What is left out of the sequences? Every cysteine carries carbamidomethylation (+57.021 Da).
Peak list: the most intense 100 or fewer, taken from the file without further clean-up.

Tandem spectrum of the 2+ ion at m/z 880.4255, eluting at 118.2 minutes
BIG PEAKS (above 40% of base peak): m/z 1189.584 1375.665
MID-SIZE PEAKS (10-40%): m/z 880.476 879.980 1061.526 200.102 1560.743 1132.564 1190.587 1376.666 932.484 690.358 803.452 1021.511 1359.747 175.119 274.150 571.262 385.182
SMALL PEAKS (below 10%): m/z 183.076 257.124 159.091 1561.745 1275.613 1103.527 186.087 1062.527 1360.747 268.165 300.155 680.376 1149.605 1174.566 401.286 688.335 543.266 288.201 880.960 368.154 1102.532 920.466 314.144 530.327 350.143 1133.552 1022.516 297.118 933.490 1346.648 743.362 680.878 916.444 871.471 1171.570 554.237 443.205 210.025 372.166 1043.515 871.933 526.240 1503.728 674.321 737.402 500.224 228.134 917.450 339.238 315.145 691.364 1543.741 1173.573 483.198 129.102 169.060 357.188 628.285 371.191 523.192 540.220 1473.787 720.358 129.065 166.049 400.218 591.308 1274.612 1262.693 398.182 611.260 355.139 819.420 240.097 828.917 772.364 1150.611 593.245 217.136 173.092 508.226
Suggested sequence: AQGQWGAEEICELIR (99%)
Modified residues: only the fixed ones; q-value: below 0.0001; Protein: PvdL (pvdL, Q9I157); Residues: 2404-2418
Annotated peaks:
ion	m/z
y1+	175.12
y2+	288.20
y3+	401.29
y4+	530.33
y5+	690.36
y7+	932.48
y8+	1061.53
y9+	1132.56
y10+	1189.58
y11+	1375.67
y11++	688.34
y12+	1503.73
y13+	1560.74
b2+	200.10
b3+	257.12
b4+	385.18
b5+	571.26
b6+	628.29
y8-H2O+	1043.52
y10-H2O+	1171.57
y12-H2O++	743.36
y13-NH3++	772.36
b2-NH3+	183.08
b3-NH3+	240.10
b4-NH3+	368.15
b5-NH3+	554.24
b6-NH3+	611.26
a4+	357.19
a5+	543.27
internal GA	129.07
internal QG	186.09
internal QGQ	314.14
internal QW	315.15
internal GQW	372.17
internal QWGA	443.21
internal QGQW	500.22
W immonium	159.09
y5+ iso1	691.36
y7+ iso1	933.49
y8+ iso1	1062.53
y10+ iso1	1190.59
y11+ iso1	1376.67
y13+ iso1	1561.75

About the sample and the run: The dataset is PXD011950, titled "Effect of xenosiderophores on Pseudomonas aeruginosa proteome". Organism: Pseudomonas aeruginosa PAO1. Protein cleavage by trypsin. Mass spectrometer: Q Exactive.